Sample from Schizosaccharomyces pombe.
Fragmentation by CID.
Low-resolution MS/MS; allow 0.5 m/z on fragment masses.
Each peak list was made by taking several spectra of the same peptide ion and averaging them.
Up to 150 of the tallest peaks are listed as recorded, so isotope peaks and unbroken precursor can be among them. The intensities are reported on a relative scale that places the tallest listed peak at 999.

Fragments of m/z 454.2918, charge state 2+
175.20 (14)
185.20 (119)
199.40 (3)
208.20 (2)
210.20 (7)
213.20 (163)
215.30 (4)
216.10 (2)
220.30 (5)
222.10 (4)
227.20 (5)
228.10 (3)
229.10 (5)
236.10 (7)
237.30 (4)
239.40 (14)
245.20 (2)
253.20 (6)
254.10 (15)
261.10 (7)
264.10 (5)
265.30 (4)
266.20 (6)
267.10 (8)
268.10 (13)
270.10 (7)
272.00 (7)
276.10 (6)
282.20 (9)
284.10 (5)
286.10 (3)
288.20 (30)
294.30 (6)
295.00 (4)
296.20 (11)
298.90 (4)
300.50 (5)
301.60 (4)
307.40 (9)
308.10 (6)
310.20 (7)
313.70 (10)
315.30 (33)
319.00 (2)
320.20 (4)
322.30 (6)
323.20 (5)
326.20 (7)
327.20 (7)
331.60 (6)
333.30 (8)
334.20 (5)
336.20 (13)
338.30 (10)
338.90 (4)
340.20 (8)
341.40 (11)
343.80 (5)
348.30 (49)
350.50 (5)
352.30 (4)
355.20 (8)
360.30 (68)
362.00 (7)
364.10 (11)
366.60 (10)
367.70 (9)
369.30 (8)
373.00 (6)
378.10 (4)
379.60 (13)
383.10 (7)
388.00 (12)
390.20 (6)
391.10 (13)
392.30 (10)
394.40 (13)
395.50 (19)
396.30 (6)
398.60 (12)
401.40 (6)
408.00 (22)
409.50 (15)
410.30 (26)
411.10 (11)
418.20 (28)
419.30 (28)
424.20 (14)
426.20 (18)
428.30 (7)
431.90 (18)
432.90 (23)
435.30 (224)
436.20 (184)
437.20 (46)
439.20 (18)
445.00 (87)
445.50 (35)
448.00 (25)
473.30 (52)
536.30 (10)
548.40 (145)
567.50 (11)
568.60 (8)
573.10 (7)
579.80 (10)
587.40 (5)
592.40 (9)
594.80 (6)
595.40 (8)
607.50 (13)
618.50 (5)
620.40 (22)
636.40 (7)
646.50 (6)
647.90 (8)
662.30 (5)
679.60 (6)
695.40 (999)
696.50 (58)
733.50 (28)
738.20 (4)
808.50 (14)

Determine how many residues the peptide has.
Peptide length = 7 residues.

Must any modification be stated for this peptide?
Negative.

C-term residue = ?
Arginine (R)

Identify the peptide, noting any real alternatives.
VLFLFLR (near certain)

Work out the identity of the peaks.
185.20 = a2, 213.20 = b2, 288.20 = y2, 348.30 = y5++, 360.30 = b3, 418.20 = y3-NH3, 435.30 = y3, 445.00 = prec-H2O++, 473.30 = b4, 548.40 = y4, 620.40 = b5, 695.40 = y5, 696.50 = y5 isotope, 733.50 = b6

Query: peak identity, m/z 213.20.
The ion at m/z 213.20 is b2, corresponding to the first 2 residues (VL), charge 1+.

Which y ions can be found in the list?
y2, y3, y4 and y5.